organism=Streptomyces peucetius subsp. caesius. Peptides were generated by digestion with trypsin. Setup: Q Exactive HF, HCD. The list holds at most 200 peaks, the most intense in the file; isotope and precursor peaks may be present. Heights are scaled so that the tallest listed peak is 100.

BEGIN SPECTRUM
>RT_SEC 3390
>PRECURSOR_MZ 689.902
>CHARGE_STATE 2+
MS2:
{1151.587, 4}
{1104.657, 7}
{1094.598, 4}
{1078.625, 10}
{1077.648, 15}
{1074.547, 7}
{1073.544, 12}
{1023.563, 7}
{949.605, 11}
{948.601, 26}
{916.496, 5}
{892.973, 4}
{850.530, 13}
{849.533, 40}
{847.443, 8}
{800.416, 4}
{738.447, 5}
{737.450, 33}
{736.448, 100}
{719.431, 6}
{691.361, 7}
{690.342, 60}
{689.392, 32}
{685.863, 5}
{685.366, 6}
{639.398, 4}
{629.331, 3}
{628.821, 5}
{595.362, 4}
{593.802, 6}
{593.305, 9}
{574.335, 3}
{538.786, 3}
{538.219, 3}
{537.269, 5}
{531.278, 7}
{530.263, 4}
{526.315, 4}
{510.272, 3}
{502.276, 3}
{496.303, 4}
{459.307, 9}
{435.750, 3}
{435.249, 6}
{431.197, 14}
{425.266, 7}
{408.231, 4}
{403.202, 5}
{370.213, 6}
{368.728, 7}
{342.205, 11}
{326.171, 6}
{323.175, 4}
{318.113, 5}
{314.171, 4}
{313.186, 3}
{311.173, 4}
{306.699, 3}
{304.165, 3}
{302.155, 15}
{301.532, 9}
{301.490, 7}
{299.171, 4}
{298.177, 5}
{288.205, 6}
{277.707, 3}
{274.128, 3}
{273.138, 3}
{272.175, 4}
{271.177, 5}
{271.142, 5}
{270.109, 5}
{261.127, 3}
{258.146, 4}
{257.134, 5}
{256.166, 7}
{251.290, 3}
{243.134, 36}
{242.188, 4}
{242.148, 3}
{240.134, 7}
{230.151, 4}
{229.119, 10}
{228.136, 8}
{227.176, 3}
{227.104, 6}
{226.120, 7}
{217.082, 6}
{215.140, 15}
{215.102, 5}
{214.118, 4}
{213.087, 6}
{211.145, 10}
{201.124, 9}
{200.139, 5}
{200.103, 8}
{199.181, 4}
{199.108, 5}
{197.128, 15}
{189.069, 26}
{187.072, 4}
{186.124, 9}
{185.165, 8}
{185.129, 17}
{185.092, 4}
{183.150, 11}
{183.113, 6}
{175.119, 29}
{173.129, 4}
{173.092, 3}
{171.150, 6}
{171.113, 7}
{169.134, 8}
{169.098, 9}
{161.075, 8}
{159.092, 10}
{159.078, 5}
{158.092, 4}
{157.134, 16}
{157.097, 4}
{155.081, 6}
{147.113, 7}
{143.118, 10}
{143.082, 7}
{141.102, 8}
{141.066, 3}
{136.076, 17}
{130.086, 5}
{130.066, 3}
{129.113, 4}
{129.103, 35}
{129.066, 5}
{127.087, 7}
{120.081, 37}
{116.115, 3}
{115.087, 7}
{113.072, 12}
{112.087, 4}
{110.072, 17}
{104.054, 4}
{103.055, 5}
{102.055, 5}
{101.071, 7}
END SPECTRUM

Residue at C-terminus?
R, that is, arginine.

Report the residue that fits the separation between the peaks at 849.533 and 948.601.
The residue matching the gap of 99.068 is valine (V), residue mass 99.068.

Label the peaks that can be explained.
102.055 Imm-E; 104.054 Imm-M; 110.072 Imm-H; 112.087 Imm-R-NH3; 129.113 Imm-R; 158.092 y1-NH3; 161.075 a2; 175.119 y1; 189.069 b2; 271.177 y2-NH3; 288.205 y2; 302.155 b3; 342.205 int LEV; 368.728 y6²⁺; 403.202 a4; 408.231 y3-NH3; 425.266 y3; 431.197 b4; 526.315 y4; 530.263 b5; 639.398 y5; 719.431 y6-NH3; 736.448 y6; 737.450 y6 M+1; 738.447 y6 M+2; 849.533 y7; 850.530 y7 M+1; 948.601 y8; 949.605 y8 M+1; 1077.648 y9

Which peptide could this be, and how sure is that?
GMLEVLPLTHIR, 99%

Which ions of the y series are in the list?
y1, y2, y3, y4, y5, y6, y7, y8 and y9.

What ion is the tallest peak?
Peak at m/z 736.448, assigned y6: the last 6 residues (PLTHIR), charge 1+.